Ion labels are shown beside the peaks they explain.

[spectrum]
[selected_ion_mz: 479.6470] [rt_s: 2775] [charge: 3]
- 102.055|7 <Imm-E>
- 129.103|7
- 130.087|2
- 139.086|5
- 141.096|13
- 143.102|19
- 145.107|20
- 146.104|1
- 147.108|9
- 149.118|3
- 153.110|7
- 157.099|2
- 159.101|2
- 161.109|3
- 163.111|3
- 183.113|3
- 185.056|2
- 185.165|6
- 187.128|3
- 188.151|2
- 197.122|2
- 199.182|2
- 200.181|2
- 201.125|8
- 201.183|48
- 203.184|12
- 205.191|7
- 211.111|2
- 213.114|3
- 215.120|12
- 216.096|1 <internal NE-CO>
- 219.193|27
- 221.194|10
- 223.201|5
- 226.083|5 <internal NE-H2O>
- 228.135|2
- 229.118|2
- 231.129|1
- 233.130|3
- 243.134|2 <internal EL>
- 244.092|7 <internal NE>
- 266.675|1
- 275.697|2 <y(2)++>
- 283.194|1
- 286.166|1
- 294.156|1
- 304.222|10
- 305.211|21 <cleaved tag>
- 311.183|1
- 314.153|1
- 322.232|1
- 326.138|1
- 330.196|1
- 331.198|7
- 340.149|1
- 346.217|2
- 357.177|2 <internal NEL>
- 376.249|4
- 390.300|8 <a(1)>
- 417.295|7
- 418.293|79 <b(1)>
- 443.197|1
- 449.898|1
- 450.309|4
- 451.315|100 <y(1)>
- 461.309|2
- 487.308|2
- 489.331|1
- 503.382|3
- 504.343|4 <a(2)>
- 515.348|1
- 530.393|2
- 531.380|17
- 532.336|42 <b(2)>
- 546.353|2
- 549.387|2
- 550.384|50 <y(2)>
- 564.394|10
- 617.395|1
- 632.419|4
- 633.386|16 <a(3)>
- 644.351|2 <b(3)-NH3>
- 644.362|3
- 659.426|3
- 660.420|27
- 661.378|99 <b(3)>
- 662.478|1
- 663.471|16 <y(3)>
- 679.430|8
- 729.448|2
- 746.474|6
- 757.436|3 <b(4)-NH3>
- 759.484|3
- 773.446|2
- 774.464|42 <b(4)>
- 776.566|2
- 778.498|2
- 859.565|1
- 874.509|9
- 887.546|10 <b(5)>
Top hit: [iTRAQ8plex]-LNELLVK[iTRAQ8plex], secure
Modified residues: an iTRAQ 8-plex tag on the N-terminus and an iTRAQ 8-plex tag on K7
Precursor error: -2.2 ppm
Intensity explained: 55%
Backbone bonds with an ion: 6 of 6
Protein: Heat shock protein 75 kDa, mitochondrial (TRAP1, Q12931)
Protein positions: 693-699
Taxon: Homo sapiens

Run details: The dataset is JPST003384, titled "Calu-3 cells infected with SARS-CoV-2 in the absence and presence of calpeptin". The sample comes from Homo sapiens. The sample: strain: Calu-3; material: cells. Proteolysis was carried out with trypsin. These spectra were measured on TripleTOF 5600.